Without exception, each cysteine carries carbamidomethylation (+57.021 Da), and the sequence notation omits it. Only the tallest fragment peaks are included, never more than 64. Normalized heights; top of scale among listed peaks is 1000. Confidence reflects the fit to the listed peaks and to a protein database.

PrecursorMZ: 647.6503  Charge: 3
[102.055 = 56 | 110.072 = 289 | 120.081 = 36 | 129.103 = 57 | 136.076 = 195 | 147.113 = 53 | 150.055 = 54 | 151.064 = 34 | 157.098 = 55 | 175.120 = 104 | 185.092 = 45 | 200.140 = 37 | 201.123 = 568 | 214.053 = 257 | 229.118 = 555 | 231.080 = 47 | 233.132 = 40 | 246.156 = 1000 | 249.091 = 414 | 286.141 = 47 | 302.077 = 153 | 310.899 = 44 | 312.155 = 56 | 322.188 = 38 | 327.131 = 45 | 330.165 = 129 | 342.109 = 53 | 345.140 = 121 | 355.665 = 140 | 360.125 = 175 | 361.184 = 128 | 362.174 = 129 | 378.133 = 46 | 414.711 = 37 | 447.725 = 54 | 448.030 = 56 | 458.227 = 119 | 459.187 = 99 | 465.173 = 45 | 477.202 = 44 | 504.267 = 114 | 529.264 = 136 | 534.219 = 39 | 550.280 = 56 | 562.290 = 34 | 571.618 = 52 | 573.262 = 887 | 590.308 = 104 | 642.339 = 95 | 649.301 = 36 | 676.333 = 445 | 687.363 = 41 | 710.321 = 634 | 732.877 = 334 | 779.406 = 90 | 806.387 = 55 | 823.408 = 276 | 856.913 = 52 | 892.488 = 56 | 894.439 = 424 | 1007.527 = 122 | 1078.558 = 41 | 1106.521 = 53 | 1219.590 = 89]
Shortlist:
  VETM(ox)LGDTAIAIHPDDAR	99%
Molecular formula: C81H133N23O30S
Monoisotopic mass: 1939.9309 Da
Precursor error: -1.0 ppm
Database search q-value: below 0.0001
Order not shown by the fragments: V1-E2, G6-D7, P14-D15
Marked peaks:
175.120: y1
246.156: y2
361.184: y3
573.262: y5
710.321: y6
355.665: y6(2+)
823.408: y7
894.439: y8
447.725: y8(2+)
1007.527: y9
504.267: y9(2+)
1078.558: y10
590.308: y11(2+)
676.333: y13(2+)
732.877: y14(2+)
806.387: y15(2+)
856.913: y16(2+)
571.618: y16(3+)
229.118: b2
330.165: b3
477.202: b4
312.155: b3-H2O
459.187: b4-H2O
201.123: a2
231.080: int TM(ox)-H2O
249.091: int TM(ox)
286.141: int LGD
322.188: int AIH
345.140: int GDTA
360.125: int ETM(ox)-H2O
362.174: int TM(ox)L
378.133: int ETM(ox)
465.173: int HPDD
102.055: imm E
110.072: imm H

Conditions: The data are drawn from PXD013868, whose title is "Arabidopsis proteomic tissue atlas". Sample species: Arabidopsis thaliana. Recorded for this sample: strain: Columbia-0; genotype: wild type. Proteins were cut into peptides with trypsin. Setup: Q Exactive HF, HCD.